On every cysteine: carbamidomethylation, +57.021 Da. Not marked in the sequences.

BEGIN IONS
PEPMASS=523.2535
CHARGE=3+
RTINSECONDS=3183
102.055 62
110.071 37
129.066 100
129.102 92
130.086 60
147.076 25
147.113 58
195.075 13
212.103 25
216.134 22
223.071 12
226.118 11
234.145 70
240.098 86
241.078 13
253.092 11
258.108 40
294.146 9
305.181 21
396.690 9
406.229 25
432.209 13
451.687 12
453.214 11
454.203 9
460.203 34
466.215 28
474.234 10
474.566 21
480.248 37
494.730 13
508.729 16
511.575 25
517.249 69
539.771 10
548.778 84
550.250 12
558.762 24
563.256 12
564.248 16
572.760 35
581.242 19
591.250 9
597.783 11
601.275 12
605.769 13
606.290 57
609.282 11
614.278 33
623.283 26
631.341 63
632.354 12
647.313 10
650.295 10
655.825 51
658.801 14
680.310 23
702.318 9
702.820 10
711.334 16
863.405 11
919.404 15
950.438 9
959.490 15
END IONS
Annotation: 147.113 y1 +K; 234.145 y2 +S; 305.181 y3 +A; 406.229 y4 +T; 631.341 y6 +PQ; 959.490 y9 +GRD; 480.248 y9 2+; 548.778 y10 2+ +H; 606.290 y11 2+ +D; 655.825 y12 2+ +V; 258.108 b2 +EQ; 129.102 y1-H2O; 130.086 y1-NH3; 216.134 y2-H2O; 539.771 y10-H2O 2+; 597.783 y11-NH3 2+; 647.313 y12-NH3 2+; 240.098 b2-H2O; 591.250 b5-H2O; 919.404 b8-H2O; 460.203 b8-H2O 2+; 508.729 b9-H2O 2+; 572.760 b10-H2O 2+; 623.283 b11-H2O 2+; 658.801 b12-H2O 2+; 702.318 b13-H2O 2+; 102.055 a1; 517.249 prec-H2O 3+; 226.118 int. PQ; 253.092 int. DH; 466.215 int. DHGR; 110.071 imm. H; 702.820 b13-H2O 2+ isotope
Potential peptides:
1. EQVDHGRDPQTASK [high]
Mods: none
Chemical formula: C63H102N22O25
Error: +0.0 ppm
Explained intensity: 68%
Protein: Viral coat protein P2 N-terminal domain-containing protein (EAY07_15855, A0AAW4ARE3)
Residues: 203-216
Organism: Vibrio anguillarum
Stretches of unproven order: E1-Q2, G6-D8, P9-Q10

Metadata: Species in the dataset: Vibrio anguillarum and Elsinorevirus NO16. Sample conditions: strain: NO16; material: purified virions; extract: S-Trap trypsin digestion; genome: MH730557. Cleaved with trypsin. Tandem mass spectra were obtained on Orbitrap Exploris 240 by means of HCD fragmentation.